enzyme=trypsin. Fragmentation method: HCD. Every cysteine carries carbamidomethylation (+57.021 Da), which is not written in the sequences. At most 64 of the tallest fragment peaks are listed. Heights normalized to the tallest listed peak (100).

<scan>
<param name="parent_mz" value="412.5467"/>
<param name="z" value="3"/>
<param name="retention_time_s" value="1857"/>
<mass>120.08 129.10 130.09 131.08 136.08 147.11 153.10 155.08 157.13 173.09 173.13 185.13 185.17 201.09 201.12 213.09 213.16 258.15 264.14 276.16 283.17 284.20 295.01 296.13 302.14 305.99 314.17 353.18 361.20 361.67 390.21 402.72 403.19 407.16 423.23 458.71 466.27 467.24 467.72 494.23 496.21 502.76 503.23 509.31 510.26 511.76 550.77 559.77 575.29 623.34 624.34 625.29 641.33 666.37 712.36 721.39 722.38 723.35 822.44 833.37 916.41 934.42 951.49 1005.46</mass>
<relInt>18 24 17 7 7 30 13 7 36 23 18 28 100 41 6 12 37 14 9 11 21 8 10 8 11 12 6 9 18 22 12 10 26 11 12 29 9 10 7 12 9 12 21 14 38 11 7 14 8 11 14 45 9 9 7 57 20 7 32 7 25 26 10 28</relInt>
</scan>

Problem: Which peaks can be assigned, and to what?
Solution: y1 (147.11) | y2 (276.16) | y3 (423.23) | y4 (510.26) | y5 (625.29) | y6++ (361.67) | b2 (213.16) | b3 (284.20) | y1-H2O (129.10) | y1-NH3 (130.09) | y2-H2O (258.15) | y7-H2O++ (403.19) | y8-H2O (934.42) | y8-H2O++ (467.72) | y9-H2O (1005.46) | y9-H2O++ (503.23) | y10-H2O++ (559.77) | a2 (185.17) | LA-CO internal (157.13) | AE-CO internal (173.09) | LA internal (185.13) | AE internal (201.09) | PD internal (213.09) | AET internal (302.14) | LAE internal (314.17) | immonium F (120.08)

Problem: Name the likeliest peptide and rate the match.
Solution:
1. VLAETPDSFEK (confidence 99%)